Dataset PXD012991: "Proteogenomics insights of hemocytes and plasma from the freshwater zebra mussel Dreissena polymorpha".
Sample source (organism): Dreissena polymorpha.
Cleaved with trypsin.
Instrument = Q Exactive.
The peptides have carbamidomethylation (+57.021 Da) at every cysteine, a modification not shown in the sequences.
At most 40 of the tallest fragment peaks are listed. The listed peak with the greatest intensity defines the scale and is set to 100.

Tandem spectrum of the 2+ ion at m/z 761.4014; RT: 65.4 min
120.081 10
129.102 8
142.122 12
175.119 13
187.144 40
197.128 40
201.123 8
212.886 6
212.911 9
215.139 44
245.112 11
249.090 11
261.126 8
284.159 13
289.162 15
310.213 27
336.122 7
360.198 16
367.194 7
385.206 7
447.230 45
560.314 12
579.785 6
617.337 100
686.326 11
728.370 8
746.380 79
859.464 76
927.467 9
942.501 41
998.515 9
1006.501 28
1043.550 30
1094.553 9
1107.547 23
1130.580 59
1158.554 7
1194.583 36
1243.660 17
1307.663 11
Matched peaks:
y1 +R: 175.119
y3 +GG: 289.162
y4 +A: 360.198
y5 +S: 447.230
y6 +L: 560.314
y7 +G: 617.337
y8 +E: 746.380
y9 +L: 859.464
y10 +M(ox): 1006.501
y11 +T: 1107.547
y12 +S: 1194.583
y13 +L: 1307.663
b2 +LT: 215.139
y8-H2O: 728.370
y10-CH4SO: 942.501
y11-CH4SO: 1043.550
y12-CH4SO: 1130.580
y13-CH4SO: 1243.660
b2-H2O: 197.128
b3-H2O: 310.213
a2: 187.144
LS internal: 201.123
TM(ox) internal: 249.090
M(ox)L internal: 261.126
STM(ox) internal: 336.122
Possible sequences:
- LTLSTM(ox)LEGLSAGGR - confident, 99%
Modified residues: oxidation on M6 | Chemical formula: C63H112N18O23S | Bond coverage: 12 of 14 | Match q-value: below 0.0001 | Organism: Dreissena polymorpha | Residues the ladder does not order: L1-T2